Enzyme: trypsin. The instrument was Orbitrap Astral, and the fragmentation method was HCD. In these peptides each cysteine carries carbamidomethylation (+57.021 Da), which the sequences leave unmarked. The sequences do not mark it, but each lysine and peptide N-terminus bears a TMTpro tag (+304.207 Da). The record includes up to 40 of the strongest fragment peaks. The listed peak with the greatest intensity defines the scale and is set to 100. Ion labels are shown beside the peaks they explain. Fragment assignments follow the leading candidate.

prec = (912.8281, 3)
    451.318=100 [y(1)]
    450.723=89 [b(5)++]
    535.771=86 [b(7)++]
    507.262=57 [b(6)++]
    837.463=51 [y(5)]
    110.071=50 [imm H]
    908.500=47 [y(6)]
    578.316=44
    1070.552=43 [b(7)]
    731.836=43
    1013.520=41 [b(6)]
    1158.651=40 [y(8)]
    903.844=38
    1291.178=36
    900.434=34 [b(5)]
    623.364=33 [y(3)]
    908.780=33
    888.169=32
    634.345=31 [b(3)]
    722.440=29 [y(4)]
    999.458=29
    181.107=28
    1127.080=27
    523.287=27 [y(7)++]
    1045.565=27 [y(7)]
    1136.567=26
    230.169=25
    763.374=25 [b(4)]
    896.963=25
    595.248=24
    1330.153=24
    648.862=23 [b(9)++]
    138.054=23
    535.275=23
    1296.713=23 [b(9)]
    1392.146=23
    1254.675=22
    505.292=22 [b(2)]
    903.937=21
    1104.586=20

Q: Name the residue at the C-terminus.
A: K, lysine.

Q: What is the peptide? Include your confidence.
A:
1) AEEEHLGILGPQLHADVGDK | very high

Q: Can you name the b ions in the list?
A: b2, b3, b4, b5, b6, b7 and b9.

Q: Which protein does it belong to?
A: Ceruloplasmin (CP, P00450), residues 800 to 819.